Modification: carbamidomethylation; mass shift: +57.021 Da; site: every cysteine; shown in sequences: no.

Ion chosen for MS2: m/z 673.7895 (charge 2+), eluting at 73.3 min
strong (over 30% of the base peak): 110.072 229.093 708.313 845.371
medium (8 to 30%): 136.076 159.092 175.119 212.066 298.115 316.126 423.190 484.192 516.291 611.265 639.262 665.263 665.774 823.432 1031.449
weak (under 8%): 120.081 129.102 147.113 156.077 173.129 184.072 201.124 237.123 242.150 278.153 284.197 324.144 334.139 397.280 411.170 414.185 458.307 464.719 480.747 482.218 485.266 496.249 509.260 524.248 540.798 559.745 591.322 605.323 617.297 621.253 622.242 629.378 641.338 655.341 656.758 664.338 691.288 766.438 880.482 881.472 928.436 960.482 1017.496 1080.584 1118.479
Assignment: NNSWHPECFR [near certain, 99%]
Modifications: only the fixed ones; Calculated monoisotopic mass: 1345.5622 Da; Share of listed intensity explained: 62%; Backbone bonds with an ion: 7 of 9; Taxon: Homo sapiens; Measured neutral mass: 1345.564 Da; Order taken from the database: C8-F9
Marked peaks:
y1: 175.119
y3: 482.218
y4: 611.265
y5: 708.313
y6: 845.371
y6^2: 423.190
y7: 1031.449
y8: 1118.479
y8^2: 559.745
b2: 229.093
b3: 316.126
b5: 639.262
y5-NH3: 691.288
y6-H2O^2: 414.185
b2-NH3: 212.066
b3-H2O: 298.115
b4-H2O: 484.192
b5-H2O: 621.253
b5-NH3: 622.242
internal WH: 324.144
imm(H): 110.072
imm(F): 120.081
imm(W): 159.092

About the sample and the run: Source species: Homo sapiens. For these spectra the fragmentation method was HCD.